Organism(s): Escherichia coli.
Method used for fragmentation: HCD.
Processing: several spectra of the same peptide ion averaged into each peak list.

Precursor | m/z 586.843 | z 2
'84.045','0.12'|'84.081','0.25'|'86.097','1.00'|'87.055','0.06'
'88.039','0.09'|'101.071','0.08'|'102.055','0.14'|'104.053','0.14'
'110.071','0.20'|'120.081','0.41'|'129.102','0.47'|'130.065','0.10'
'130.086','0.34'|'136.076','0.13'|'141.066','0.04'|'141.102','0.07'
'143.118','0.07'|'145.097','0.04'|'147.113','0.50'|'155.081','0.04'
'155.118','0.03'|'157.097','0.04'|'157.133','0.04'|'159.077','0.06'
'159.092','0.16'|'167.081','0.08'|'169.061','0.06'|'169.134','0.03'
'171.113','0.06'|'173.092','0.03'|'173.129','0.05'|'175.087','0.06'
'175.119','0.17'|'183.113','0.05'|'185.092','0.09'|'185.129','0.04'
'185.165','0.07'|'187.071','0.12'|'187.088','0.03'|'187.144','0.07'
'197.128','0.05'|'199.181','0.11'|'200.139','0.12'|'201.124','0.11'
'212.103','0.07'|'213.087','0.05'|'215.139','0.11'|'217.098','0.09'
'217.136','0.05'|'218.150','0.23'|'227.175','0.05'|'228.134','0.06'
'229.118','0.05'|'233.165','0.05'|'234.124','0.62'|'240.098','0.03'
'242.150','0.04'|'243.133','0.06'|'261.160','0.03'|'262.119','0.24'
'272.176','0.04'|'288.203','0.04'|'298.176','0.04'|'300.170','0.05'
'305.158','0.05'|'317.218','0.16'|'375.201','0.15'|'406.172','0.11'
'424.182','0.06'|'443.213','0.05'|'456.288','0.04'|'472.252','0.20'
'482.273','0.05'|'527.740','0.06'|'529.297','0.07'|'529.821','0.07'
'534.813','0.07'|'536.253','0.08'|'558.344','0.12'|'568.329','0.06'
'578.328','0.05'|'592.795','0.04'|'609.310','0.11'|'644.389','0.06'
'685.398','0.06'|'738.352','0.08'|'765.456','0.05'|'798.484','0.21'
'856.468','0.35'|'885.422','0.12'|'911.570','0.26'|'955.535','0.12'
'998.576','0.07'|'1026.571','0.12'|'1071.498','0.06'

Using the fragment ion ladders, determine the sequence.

At charge 2+, a precursor m/z of 586.843 gives a neutral mass of 1171.671 Da.

We read the y series from the C-terminus, starting from water plus a proton (19.018):
y1 147.113: +128.095 = K
y2 218.150: +71.037 = A
y3 317.218: +99.068 = V
y5 529.297: +212.079 = a gap that may be D + P (this step gives no order)
y6 685.398: +156.101 = R
y7 798.484: +113.086 = L/I
y8 911.570: +113.086 = L/I
Going from the last y ion to the whole peptide (MH+): 261.11 = a gap that may be F + N (this step gives no order)

b series | from N-terminus | start H+ (1.007):
b2 262.119: +261.112 = a gap that may be F + N (this step gives no order)
b3 375.201: +113.082 = L/I
b5 644.389: +269.188 = a gap that may be L/I + R (this step gives no order)
b7 856.468: +212.079 = a gap that may be D + P (this step gives no order)
b8 955.535: +99.067 = V
b9 1026.571: +71.036 = A
Delta (MH+ - H2O - last b): 128.10 = K

Together the steps give [gap 261.112]LLR[gap 212.079]VAK, with each open stretch written as its mass. L = Leu or Ile.

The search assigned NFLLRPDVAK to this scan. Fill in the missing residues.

261.112 Da is NF, whose residues add up to 261.111.
212.079 Da is PD, whose residues add up to 212.080.
Peptide mass: 1171.671 Da (calculated).

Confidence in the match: 99%
Fragment matches: 84.081 -> imm K-NH3, 86.097 -> imm L/I, 87.055 -> a1, 88.039 -> imm D, 120.081 -> imm F, 129.102 -> y1-H2O, 130.086 -> y1-NH3, 143.118 -> internal VA-CO, 147.113 -> y1, 171.113 -> internal VA, 185.092 -> internal PD-CO, 199.181 -> internal LL-CO, 200.139 -> y2-H2O, 201.124 -> y2-NH3, 213.087 -> internal PD, 218.150 -> y2, 227.175 -> internal LL, 233.165 -> internal FL-CO, 234.124 -> a2, 261.160 -> internal FL, 262.119 -> b2, 317.218 -> y3, 375.201 -> b3, 456.288 -> y8^2+, 482.273 -> internal LRPD, 529.297 -> y5, 529.821 -> y9^2+, 578.328 -> prec-NH3^2+, 644.389 -> b5, 685.398 -> y6, 798.484 -> y7, 856.468 -> b7, 911.570 -> y8, 955.535 -> b8, 998.576 -> a9, 1026.571 -> b9